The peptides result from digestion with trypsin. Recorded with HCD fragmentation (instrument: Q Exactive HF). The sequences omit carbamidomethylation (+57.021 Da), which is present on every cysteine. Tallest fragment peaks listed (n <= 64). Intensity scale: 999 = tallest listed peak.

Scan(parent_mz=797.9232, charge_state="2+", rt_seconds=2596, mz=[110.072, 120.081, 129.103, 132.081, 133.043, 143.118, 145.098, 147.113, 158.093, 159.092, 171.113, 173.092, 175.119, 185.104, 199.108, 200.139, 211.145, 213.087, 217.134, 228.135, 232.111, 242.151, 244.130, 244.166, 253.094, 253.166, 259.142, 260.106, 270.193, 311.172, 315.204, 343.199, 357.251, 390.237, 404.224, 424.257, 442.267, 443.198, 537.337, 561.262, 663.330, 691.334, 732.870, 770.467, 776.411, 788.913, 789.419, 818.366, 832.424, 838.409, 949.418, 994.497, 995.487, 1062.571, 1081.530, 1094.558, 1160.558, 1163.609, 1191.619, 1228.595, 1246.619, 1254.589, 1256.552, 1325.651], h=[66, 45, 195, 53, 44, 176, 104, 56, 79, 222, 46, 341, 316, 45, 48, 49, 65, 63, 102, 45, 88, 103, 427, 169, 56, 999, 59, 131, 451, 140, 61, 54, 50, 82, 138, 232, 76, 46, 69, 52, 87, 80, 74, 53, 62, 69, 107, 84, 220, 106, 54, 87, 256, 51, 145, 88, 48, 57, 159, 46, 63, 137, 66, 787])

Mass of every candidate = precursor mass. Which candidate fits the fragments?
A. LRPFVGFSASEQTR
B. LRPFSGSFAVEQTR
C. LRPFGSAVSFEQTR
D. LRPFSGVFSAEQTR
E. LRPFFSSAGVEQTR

(D)

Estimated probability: 99%
Peaks accounted for: [(253.166, "b(2)-NH3"), (1325.651, "y(12)"), (270.193, "b(2)"), (175.119, "y(1)"), (1191.619, "b(11)"), (1081.530, "y(10)"), (404.224, "y(3)"), (789.419, "prec-H2O 2+ M+1"), (838.409, "y(7)"), (994.497, "y(9)"), (663.330, "y(12) 2+"), (691.334, "y(6)"), (158.093, "y(1)-NH3"), (732.870, "y(13)-NH3 2+"), (788.913, "prec-H2O 2+"), (259.142, "y(2)-NH3"), (1062.571, "b(10)"), (1228.595, "y(11)"), (120.081, "imm(F)")]
Looks chimeric with: TAAVCVYPDMVATAK, charge 2, m/z 798.89; its peaks: y(1) 147.113, b(2) 173.092, b(3) 244.130, b(4) 343.199, y(4) 390.237, y(8) 832.424, y(9) 995.487, y(10) 1094.558, y(11) 1254.589